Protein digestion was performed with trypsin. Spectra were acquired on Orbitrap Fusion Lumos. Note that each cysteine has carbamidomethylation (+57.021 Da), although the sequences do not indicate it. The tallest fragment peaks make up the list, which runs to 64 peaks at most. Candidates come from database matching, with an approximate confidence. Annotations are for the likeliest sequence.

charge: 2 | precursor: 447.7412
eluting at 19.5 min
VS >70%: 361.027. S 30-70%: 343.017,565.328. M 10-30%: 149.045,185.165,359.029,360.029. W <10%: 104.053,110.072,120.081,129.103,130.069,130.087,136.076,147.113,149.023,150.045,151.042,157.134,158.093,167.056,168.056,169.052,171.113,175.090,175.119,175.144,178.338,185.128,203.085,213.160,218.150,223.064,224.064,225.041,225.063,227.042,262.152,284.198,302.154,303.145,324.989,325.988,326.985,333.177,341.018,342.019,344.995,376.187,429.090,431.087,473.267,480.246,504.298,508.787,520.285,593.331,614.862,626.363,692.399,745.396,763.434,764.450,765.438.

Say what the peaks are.
y1 (147.113); y2 (218.150); y3 (333.177); y4 (480.246); y5 (593.331); y6 (692.399); y7 (763.434); b2 (203.085); b3 (302.154); y1-H2O (129.103); y1-NH3 (130.087); a2 (175.090); immonium M (104.053); immonium F (120.081)

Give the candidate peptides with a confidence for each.
MAVIFDAK - very strong

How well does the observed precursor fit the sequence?
The calculated m/z equals 447.7413; accordingly, the error equals -0.3 ppm.

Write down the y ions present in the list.
y1, y2, y3, y4, y5, y6 and y7.

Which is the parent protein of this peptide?
DNA polymerase I (polA, Q9KVN3), residues 58 to 65.

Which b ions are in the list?
b2 and b3.